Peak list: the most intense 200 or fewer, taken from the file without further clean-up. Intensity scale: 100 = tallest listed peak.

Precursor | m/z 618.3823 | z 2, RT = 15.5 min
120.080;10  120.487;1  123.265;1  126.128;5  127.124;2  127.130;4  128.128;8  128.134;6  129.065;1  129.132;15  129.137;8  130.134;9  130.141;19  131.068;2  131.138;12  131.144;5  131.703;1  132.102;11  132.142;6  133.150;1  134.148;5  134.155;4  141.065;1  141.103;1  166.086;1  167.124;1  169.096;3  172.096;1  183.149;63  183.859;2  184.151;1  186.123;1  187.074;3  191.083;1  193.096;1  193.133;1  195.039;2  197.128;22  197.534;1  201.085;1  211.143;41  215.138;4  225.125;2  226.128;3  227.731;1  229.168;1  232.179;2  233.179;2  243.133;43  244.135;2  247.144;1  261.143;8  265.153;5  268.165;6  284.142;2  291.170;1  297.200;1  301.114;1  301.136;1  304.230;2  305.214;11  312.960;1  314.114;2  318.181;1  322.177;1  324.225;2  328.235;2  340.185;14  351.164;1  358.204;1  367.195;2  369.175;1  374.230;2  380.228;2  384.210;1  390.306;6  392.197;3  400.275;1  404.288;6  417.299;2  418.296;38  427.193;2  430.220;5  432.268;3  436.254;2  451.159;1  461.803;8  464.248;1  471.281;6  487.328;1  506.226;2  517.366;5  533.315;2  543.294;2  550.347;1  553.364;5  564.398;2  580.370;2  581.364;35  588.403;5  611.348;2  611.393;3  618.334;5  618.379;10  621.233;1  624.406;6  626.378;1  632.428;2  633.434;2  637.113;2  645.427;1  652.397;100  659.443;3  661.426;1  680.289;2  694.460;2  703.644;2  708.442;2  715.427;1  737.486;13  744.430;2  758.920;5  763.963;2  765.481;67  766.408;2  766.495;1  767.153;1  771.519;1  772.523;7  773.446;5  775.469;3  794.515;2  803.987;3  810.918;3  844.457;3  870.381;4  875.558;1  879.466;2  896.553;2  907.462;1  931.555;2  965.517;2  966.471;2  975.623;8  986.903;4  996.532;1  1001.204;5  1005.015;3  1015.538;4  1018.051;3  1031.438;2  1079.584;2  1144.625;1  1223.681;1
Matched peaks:
261.143: y2 +EI
374.230: y3 +I
471.281: y4 +P
418.296: b1 +(tmtpro)-I
581.364: b2 +Y
652.397: b3 +A
765.481: b4 +I
975.623: b6 +PI
243.133: y2-H2O
390.306: a1
553.364: a2
624.406: a3
737.486: a4
618.379: prec^2
183.149: internal IP-CO
211.143: internal IP
322.177: internal PIE-H2O
324.225: internal IPI
340.185: internal PIE
305.214: tag ion
126.128: reporter
127.124: reporter
127.130: reporter
128.128: reporter
128.134: reporter
129.132: reporter
129.137: reporter
130.134: reporter
130.141: reporter
131.138: reporter
131.144: reporter
132.142: reporter
133.150: reporter
134.148: reporter
134.155: reporter
184.151: internal IP-CO isotope
244.135: y2-H2O isotope
Ranked matches:
1) (tmtpro)-IYAIPIEI (0.95)
Modifications: a TMTpro tag on the N-terminus
Monoisotopic mass: 1234.7498 Da
Error: +0.2 ppm
Cleavages seen: 6 of 7
From protein: Hexokinase-1 (HK1, P19367)
Protein positions: 559-566
Peptide ends: one end was not made by the enzyme
Residues the ladder does not order: E7-I8

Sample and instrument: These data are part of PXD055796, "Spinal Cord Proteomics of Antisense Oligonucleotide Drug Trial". The biological material was derived from Homo sapiens. Sample conditions: run type: fraction series; material: spinal cord tissue; extract: high-pH reversed-phase peptide fraction; fraction: 05. Proteins were cut into peptides with trypsin. MS/MS on Orbitrap Astral, fragmentation by HCD.